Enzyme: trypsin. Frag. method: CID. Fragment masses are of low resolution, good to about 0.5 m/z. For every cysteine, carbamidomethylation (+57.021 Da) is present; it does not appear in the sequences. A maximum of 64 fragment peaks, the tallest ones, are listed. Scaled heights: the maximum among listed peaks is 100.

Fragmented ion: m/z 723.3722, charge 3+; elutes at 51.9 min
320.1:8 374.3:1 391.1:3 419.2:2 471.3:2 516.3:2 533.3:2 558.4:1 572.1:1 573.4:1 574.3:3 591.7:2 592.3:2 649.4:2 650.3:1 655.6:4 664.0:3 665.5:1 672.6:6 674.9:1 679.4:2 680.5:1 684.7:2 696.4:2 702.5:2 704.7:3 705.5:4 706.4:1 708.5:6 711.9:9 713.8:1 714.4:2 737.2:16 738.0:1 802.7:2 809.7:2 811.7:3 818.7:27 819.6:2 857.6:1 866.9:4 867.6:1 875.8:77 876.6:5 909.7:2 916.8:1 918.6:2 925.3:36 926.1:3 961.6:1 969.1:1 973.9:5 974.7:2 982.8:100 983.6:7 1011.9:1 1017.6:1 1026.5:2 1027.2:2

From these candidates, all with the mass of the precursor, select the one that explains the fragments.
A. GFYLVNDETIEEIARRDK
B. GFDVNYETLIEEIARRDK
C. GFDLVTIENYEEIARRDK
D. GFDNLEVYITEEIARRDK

Answer: B

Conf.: 0.99
Assigned peaks:
* 982.8 = y16 2+
* 875.8 = y14 2+
* 925.3 = y15 2+
* 818.7 = y13 2+
* 737.2 = y12 2+
* 320.1 = b3
* 672.6 = y11 2+
* 655.6 = y16 3+
* 574.3 = y4
* 516.3 = b5-NH3
* 696.4 = b6
* 419.2 = b4